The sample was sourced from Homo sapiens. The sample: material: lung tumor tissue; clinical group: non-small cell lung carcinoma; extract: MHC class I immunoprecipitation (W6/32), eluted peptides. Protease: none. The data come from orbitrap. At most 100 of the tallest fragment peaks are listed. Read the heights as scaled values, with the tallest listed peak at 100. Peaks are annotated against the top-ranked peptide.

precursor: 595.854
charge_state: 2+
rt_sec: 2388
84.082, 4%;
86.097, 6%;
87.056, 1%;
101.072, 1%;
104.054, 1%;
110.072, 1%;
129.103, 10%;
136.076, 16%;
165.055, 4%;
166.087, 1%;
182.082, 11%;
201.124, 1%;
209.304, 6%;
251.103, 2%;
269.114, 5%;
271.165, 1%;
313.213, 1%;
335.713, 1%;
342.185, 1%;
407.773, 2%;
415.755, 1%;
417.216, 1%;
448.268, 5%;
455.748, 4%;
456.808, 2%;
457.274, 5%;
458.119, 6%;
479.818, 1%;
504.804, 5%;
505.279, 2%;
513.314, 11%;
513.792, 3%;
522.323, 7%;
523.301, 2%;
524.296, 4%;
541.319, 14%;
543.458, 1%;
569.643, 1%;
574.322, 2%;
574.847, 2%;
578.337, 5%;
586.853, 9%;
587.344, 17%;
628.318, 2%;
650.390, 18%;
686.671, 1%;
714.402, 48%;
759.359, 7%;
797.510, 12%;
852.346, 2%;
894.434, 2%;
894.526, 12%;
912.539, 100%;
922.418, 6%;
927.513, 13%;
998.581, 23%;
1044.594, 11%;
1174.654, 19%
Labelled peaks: 912.539 b7, 650.390 y5, 587.344 parent-NH3^2+, 541.319 b4, 894.526 b7-H2O, 797.510 b6, 513.314 b8^2+, 586.853 parent-H2O^2+, 86.097 immonium L/I, 504.804 b8-NH3^2+, 524.296 b4-NH3, 84.082 immonium K-NH3, 166.087 y1, 271.165 b4^2+, 313.213 b2
Potential peptides: {"RRLDKKDLF": "99%"}
PTMs: none | Theoretical neutral mass: 1189.6931 Da | Bond coverage: 5 of 8 | Protein: Copine-2 (CPNE2, Q96FN4) | Location: 164-172 | Neutral mass: 1189.693 Da | Order taken from the database: L3-D4